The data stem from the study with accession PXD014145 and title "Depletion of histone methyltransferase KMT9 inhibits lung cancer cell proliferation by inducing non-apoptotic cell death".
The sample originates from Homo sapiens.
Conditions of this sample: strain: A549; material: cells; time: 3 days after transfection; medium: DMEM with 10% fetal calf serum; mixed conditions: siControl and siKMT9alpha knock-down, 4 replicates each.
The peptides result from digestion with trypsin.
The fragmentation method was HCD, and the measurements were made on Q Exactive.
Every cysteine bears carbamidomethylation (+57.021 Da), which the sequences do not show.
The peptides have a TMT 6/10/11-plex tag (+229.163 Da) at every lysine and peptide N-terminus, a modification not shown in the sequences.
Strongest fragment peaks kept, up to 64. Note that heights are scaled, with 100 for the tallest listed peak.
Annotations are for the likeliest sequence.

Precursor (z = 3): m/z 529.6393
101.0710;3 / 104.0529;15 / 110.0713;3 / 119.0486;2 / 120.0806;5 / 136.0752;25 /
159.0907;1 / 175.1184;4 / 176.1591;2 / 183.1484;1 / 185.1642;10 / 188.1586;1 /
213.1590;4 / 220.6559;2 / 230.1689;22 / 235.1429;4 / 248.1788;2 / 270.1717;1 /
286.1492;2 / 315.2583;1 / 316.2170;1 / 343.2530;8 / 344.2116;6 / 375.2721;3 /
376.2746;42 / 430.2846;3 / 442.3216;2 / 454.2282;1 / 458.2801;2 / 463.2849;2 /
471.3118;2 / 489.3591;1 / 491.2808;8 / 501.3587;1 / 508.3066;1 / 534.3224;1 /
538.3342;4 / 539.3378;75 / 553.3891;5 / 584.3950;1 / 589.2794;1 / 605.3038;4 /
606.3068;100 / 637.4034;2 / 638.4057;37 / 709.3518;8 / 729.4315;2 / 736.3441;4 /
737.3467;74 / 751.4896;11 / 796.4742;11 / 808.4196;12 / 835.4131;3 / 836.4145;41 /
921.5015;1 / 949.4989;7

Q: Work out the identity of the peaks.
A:
104.0529  Imm-M
120.0806  Imm-F
136.0752  Imm-Y
185.1642  internal VI-CO
213.1590  internal VI
230.1689  cleaved tag
270.1717  y2^2+
316.2170  a1
344.2116  b1
376.2746  y1
463.2849  a2
491.2808  b2
539.3378  y2
589.2794  b3-NH3
606.3068  b3
638.4057  y3
709.3518  a4
737.3467  b4
751.4896  y4
808.4196  a5
836.4145  b5
921.5015  a6
949.4989  b6

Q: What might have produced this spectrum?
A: NFDMVIVYK (confident)

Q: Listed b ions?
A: b1, b2, b3, b4, b5 and b6.

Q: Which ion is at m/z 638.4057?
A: The ion y3 gives the peak at m/z 638.4057; it corresponds to the last 3 residues (VYK), charge 1+.

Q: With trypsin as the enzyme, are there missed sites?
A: Count: 0.